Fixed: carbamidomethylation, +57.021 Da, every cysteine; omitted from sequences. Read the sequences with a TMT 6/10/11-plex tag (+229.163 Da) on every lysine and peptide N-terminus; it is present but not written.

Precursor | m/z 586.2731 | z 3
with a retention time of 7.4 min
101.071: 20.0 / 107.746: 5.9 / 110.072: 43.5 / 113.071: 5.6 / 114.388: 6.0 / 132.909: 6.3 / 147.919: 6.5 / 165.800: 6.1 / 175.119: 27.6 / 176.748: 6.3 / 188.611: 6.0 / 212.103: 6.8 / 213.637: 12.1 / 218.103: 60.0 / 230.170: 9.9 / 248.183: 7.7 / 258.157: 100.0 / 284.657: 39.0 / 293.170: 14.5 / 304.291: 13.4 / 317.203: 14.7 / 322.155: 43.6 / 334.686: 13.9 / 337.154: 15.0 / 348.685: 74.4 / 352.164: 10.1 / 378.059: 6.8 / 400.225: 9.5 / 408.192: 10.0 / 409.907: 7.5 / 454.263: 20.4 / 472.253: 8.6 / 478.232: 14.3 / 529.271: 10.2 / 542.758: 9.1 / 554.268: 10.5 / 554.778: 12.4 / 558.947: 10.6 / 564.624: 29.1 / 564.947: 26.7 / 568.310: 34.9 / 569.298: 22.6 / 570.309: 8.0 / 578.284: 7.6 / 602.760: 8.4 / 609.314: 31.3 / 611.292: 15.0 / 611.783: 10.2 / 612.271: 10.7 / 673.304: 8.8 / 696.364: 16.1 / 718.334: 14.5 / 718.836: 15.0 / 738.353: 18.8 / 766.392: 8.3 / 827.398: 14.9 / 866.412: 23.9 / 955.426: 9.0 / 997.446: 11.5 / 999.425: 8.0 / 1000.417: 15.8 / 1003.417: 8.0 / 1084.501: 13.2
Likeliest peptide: SHNQMQEHVDM(+15.99)R - 99%
Molecular formula: C67[13C]4H114N23[15N]O24S2 | Monoisotopic mass: 1755.7984 Da | Mass error: -0.5 ppm | Bonds covered: 10 of 11 | Cleavage: one end was not made by the enzyme
Annotated peaks: {"258.157": "y2-CH4SO", "348.685": "b4 2+", "322.155": "y2", "110.072": "imm H", "284.657": "b3 2+", "568.310": "b3", "609.314": "y5-CH4SO", "175.119": "y1", "866.412": "y7-CH4SO", "454.263": "b2", "101.071": "imm Q", "738.353": "y6-CH4SO", "696.364": "b4", "611.292": "b8 2+", "337.154": "y5 2+", "718.836": "b10 2+ M+1", "827.398": "b5", "317.203": "b1", "718.334": "b10 2+", "478.232": "b6 2+", "1084.501": "b7", "352.164": "int(HVD)", "230.170": "cleaved tag", "542.758": "b7 2+", "673.304": "y5", "472.253": "y4-CH4SO"}

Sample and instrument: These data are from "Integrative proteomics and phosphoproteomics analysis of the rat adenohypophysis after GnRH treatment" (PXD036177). Biological source: Rattus norvegicus. For digestion, trypsin was used. Acquired on Q Exactive HF with HCD.